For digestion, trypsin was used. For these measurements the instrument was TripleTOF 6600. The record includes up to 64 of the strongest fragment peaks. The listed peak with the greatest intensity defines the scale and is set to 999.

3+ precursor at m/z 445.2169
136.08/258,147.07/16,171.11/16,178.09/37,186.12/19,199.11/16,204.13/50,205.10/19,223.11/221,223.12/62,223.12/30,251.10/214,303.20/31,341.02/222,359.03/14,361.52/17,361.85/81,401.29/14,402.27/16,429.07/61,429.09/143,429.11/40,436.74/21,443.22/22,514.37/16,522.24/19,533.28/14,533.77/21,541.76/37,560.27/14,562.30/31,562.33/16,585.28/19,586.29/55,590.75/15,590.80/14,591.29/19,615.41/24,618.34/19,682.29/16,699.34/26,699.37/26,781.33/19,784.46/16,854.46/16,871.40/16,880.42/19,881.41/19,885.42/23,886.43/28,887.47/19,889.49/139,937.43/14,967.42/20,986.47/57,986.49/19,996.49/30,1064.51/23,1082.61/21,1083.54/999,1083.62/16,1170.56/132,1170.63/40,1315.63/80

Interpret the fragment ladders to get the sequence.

Charge 3+ and m/z 445.2169 put the neutral mass of the precursor at 1332.629 Da.

The y series is read from the C-terminus and starts from water plus a proton (19.018):
y2 204.13: +185.11 = tentatively G + K, order unknown
y3 303.20: +99.07 = V
y4 402.27: +99.07 = V
y5 562.30: +160.03 = C(+57.02)
y6 699.37: +137.07 = H
y8 986.49: +287.12 = tentatively T + W, order unknown
y9 1083.54: +97.05 = P
y10 1170.56: +87.02 = S
Going from the last y ion to the whole peptide (MH+): 163.08 = Y

Combined: YSP<gap 287.12>HC[Carbamidomethyl]VV<gap 185.11>. These steps give only the mass of each gap.

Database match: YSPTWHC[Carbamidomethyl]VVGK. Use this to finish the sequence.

TW accounts for the 287.12 gap (calc. 287.127).
GK accounts for the 185.11 gap (calc. 185.116).
Its calculated mass is 1332.628 Da, and the precursor gives 1332.629.

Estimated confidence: confident
Peak annotations: 136.08 (imm. Y) | 186.12 (y(2)-H2O) | 199.11 (int(PT)) | 204.13 (y(2)) | 223.11 (a(2)) | 251.10 (b(2)) | 303.20 (y(3)) | 361.85 (y(9) 3+) | 402.27 (y(4)) | 443.22 (y(7) 2+) | 533.77 (y(9)-NH3 2+) | 562.30 (y(5)) | 699.37 (y(6)) | 986.49 (y(8)) | 1083.54 (y(9)) | 1170.56 (y(10))